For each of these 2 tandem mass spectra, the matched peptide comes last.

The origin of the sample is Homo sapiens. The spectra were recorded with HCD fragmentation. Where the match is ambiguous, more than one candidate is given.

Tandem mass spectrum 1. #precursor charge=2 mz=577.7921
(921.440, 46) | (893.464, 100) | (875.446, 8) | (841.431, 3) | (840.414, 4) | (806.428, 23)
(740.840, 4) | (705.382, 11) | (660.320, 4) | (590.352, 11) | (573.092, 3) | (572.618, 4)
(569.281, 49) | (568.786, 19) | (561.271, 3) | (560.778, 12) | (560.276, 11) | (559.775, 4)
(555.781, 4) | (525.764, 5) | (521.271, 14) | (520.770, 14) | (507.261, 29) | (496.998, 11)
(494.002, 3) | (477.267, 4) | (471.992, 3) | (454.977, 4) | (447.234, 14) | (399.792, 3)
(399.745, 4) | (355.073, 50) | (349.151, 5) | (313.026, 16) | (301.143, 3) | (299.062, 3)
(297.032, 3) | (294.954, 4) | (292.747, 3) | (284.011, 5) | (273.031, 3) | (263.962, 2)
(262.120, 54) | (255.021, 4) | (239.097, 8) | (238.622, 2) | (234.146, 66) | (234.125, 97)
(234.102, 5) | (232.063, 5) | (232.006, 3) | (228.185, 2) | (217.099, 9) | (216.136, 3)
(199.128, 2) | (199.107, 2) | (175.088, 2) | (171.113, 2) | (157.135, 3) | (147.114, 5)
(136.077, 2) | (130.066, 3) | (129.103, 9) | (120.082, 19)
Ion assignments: y1 +K = 147.114, y2 +S = 234.146, y4 +KD = 477.267, y5 +I = 590.352, y6 +D = 705.382, y7 +T = 806.428, y8 +S = 893.464, y8++ = 447.234, y9++ +F = 520.770, b2 +NF = 262.120, b3 +S = 349.151, b8 = 921.440, y1-H2O = 129.103, y2-H2O = 216.136, y8-H2O = 875.446, a2 = 234.125, p-H2O++ = 568.786, p-NH3++ = 569.281, immonium F = 120.082, y9++ isotope = 521.271
Candidate: NFSTDIKDSK (99%)
Calculated monoisotopic mass: 1153.5615 Da
Precursor error: +7.0 ppm
Explained intensity: 68%
Bonds covered: 8 of 9
Protein: Plastin-2 (LCP1, P13796)
Organism: Homo sapiens

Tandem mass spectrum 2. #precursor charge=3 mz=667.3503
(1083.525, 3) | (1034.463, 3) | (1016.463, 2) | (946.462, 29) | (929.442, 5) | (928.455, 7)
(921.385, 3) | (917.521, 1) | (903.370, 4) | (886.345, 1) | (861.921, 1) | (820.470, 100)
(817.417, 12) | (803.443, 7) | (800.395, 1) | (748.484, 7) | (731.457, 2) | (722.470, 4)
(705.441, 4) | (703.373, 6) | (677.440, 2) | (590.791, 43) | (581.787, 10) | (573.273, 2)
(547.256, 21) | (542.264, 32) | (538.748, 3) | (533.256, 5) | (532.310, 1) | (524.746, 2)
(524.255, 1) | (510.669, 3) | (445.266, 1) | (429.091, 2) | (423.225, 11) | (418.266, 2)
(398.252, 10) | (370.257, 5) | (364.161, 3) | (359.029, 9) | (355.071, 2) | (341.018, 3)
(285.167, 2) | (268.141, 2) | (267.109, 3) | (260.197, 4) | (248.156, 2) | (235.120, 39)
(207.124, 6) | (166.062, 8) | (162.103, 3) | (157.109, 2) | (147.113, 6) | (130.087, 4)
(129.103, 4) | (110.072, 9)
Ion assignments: y1 +K = 147.113, y2 +I = 260.197, y4 +GT = 418.266, y5 +N = 532.310, y7 +GN = 703.373, y8 +N = 817.417, y9 +E = 946.462, y10 +H = 1083.525, y10++ = 542.264, y11++ +P = 590.791, b2 +RQ = 285.167, b3 +I = 398.252, b4++ +P = 248.156, b6 +PL = 705.441, b7 +D = 820.470, b8 +P = 917.521, y1-H2O = 129.103, y1-NH3 = 130.087, y8-NH3 = 800.395, y9-H2O = 928.455, y9-NH3 = 929.442, y10-H2O++ = 533.256, y11-H2O++ = 581.787, b2-NH3 = 268.141, b7-NH3 = 803.443, b16-H2O++ = 861.921, a3 = 370.257, int PH-CO = 207.124, int PH = 235.120, int HE = 267.109, int PHE = 364.161, int PPLD = 423.225, immonium H = 110.072
Candidate: RQIPPLDPHENGNNGTIK (99%)
Calculated monoisotopic mass: 1999.0235 Da
Precursor error: +2.8 ppm
Explained intensity: 81%
Bonds covered: 13 of 17
Protein: Ras-related protein Rab-31 (RAB31, Q13636)
Organism: Homo sapiens